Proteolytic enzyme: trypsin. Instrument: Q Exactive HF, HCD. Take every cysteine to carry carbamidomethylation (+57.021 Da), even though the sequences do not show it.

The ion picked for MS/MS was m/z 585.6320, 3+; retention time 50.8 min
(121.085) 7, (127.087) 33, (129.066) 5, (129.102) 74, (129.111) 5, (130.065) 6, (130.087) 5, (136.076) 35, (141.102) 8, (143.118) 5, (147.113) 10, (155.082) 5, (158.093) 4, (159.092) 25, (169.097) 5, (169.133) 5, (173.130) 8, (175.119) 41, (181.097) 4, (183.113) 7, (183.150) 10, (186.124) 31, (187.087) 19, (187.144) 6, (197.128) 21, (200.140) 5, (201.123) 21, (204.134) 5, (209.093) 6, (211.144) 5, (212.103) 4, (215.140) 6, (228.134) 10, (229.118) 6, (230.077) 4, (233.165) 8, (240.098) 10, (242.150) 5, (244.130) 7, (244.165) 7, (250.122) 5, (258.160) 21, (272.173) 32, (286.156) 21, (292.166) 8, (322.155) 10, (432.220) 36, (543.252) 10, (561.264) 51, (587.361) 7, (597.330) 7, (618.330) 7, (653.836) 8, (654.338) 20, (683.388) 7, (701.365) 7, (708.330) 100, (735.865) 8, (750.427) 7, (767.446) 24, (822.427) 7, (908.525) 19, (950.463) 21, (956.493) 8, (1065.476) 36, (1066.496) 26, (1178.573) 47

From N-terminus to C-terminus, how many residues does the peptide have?
13 residues.

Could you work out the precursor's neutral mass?
1753.874 Da, where the mass equals 3 times (m/z − 1.00728).

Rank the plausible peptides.
VWYKLDELFEQER [firm, 99%]

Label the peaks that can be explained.
175.12 = y1, 432.22 = y3, 561.26 = y4, 708.33 = y5, 950.46 = y7, 1178.57 = y9, 653.84 = y10++, 286.16 = b2, 158.09 = y1-NH3, 543.25 = y4-H2O, 258.16 = a2, 201.12 = internal LD-CO, 229.12 = internal LD, 292.17 = internal YK, 136.08 = imm Y, 159.09 = imm W

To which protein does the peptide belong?
CXXC-type zinc finger protein 1 (CXXC1, Q9P0U4), residues 608 to 620.

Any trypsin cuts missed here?
1 altogether: after K4.

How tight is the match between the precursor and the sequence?
Referenced to the computed m/z of 585.6298, the error is +3.8 ppm.